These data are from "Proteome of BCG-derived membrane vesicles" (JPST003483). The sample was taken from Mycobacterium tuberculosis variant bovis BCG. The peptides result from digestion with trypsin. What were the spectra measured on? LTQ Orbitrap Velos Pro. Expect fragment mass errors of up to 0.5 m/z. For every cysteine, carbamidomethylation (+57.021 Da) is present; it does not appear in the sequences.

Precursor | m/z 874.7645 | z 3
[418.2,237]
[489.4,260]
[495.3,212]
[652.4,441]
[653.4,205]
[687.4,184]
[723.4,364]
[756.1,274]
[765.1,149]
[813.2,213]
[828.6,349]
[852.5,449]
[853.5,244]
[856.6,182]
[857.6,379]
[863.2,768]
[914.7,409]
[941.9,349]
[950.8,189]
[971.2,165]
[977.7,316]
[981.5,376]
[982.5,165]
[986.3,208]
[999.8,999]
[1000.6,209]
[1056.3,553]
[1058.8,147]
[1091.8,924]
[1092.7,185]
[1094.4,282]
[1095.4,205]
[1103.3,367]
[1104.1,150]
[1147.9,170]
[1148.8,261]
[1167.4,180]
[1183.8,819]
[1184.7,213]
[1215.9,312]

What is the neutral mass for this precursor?
Computed: 2621.272 Da. Method: (m/z − 1.00728) × 3.

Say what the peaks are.
418.2 = y4, 489.4 = y5 +A, 652.4 = y6 +Y, 723.4 = y7 +A, 852.5 = y8 +E, 981.5 = y9 +E, 828.6 = y14^2, 914.7 = y16^2 +GD, 971.2 = y17^2 +L, 999.8 = y18^2 +G, 1056.3 = y19^2 +L, 1091.8 = y20^2 +A, 1147.9 = y21^2 +I, 1183.8 = y22^2 +A, 765.1 = b14^2, 950.8 = b17^2 +IEE, 986.3 = b18^2 +A, 1103.3 = b20^2 +YA, 1167.4 = b22^2 +GA, 495.3 = b5-17, 756.1 = b14-18^2, 1215.9 = b23-18^2, 653.4 = y6+i, 853.5 = y8+i, 982.5 = y9+i

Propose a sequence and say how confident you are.
* QQAIALGLGDRFEEIEEAYAGADR, 99%

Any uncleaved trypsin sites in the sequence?
Cleavage was missed after R11, for a total of 1.

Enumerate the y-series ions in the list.
y4, y5, y6, y7, y8, y9, y14, y16, y17, y18, y19, y20, y21 and y22.

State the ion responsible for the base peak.
m/z 999.8 is labelled y18^2, which refers to the last 18 residues (GLGDRFEEIEEAYAGADR), charge 2+.

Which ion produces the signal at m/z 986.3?
You are looking at b18^2 at m/z 986.3, which corresponds to the first 18 residues (QQAIALGLGDRFEEIEEA), charge 2+.